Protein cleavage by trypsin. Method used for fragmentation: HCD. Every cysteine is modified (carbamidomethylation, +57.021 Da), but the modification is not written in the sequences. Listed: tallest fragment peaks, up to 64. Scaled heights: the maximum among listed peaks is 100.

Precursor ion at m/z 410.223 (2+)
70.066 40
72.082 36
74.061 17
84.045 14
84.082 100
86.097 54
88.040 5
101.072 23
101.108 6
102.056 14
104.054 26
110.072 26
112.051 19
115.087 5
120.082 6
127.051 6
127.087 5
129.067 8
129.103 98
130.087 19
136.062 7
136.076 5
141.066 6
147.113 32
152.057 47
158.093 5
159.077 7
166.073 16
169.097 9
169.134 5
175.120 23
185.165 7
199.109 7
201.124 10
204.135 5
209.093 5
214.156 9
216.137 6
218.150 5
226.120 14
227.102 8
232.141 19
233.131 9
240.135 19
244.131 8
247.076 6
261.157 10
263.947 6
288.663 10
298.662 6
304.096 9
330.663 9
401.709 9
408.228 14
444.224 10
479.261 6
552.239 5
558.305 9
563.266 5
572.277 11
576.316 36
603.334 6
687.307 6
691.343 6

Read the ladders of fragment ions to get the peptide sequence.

The neutral mass calculated from the precursor m/z 410.223 and charge 2+ is 818.431 Da.

For the y series, read from the C-terminus and start from water plus a proton (19.018):
y1 147.113: +128.095 = K
y2 204.135: +57.022 = G
y3 261.157: +57.022 = G
y4 408.228: +147.071 = F
y5 479.261: +71.033 = A
y6 576.316: +97.055 = P
y7 691.343: +115.027 = D
Between the last y ion and the whole peptide (MH+): 128.10 = K

Assigned peptide KDPAFGGK, theoretical mass 818.429 Da.

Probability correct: 0.99
Matched peaks: {"y1": 147.113, "y2": 204.135, "y3": 261.157, "y4": 408.228, "y5": 479.261, "y5^2+": 240.135, "y6": 576.316, "y6^2+": 288.663, "y7": 691.343, "b2": 244.131, "y1-H2O": 129.103, "y1-NH3": 130.087, "b2-H2O": 226.120, "b2-NH3": 227.102, "a1": 101.108, "a2": 216.137, "precursor-NH3^2+": 401.709, "P immonium": 70.066, "K-NH3 immonium": 84.082, "D immonium": 88.040, "F immonium": 120.082}